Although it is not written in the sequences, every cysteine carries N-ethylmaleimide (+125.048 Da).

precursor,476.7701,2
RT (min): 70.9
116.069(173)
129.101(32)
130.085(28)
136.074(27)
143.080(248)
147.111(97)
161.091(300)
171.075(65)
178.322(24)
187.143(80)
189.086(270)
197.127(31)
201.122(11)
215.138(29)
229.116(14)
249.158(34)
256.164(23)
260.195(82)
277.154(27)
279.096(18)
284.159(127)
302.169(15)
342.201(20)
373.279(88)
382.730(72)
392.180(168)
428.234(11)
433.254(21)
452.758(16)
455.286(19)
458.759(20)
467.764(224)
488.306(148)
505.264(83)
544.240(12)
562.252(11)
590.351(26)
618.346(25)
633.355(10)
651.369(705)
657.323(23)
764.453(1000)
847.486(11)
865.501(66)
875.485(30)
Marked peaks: {"129.101": "y1-H2O", "130.085": "y1-NH3", "136.074": "immonium Y", "147.111": "y1", "161.091": "a2", "171.075": "b2-H2O", "187.143": "int. TL-CO", "189.086": "b2", "197.127": "int. TL-H2O", "201.122": "int. DL-CO", "215.138": "int. TL", "229.116": "int. DL", "249.158": "int. LY-CO", "260.195": "y2", "277.154": "int. LY", "279.096": "int. YD", "284.159": "b3-H2O", "302.169": "b3", "342.201": "int. DLL", "373.279": "y3", "382.730": "y6^2", "392.180": "int. LYD", "433.254": "y7^2", "467.764": "p-H2O^2", "488.306": "y4", "505.264": "int. LYDL", "562.252": "b5-H2O", "633.355": "y5-H2O", "651.369": "y5", "764.453": "y6", "847.486": "y7-H2O", "865.501": "y7"}
ID: STLYDLLK [0.99]
Formula: C44H73N9O14; Bond coverage: 7 of 7; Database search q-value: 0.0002; Precursor neutral mass: 951.526 Da

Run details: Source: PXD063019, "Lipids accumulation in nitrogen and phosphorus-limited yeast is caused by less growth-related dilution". The study covers Yarrowia lipolytica and Rhodotorula toruloides. The digestion used trypsin. Fragmentation used: HCD.